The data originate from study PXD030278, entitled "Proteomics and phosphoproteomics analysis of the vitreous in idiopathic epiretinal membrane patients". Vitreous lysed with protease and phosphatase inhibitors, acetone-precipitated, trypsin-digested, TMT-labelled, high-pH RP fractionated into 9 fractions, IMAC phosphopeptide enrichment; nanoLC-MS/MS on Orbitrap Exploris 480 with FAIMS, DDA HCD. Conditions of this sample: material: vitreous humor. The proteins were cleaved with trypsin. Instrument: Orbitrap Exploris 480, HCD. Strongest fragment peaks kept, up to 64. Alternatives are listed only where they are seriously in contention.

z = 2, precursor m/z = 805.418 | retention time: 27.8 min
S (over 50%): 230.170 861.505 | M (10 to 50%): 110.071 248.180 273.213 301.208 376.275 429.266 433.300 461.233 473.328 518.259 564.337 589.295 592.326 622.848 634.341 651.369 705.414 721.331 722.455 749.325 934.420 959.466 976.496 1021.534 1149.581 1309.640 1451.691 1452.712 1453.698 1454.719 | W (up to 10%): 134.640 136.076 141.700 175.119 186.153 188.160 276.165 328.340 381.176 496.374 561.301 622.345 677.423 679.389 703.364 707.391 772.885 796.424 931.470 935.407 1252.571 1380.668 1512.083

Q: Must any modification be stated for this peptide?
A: Yep: a TMT 6/10/11-plex tag on the N-terminus, carbamidomethylation on C2, carbamidomethylation on C5, dioxidation on W8 and a TMT 6/10/11-plex tag on K10.

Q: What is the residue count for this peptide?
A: It has 10 residues.

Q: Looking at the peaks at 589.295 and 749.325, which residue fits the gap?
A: Delta = 160.030; match: cysteine (C) with carbamidomethylation (residue mass 160.031).

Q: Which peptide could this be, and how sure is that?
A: (tmt)-AC(cam)GAC(cam)PLW(diox)GK(tmt) - 90%

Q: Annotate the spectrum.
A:
- cleaved tag, 230.17
- a1, 273.21
- b1, 301.21
- y1, 376.28
- y2, 433.30
- b2, 461.23
- b3, 518.26
- a4, 561.30
- b4, 589.30
- y3-NH3, 634.34
- y3, 651.37
- a5, 721.33
- b5, 749.33
- precursor-H2O^2+, 796.42
- y5, 861.51
- a7, 931.47
- b7, 959.47
- y6, 1021.53
- y8, 1149.58
- y9, 1309.64

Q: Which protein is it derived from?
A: Complement component C7 (C7, P10643), residues 772 to 781.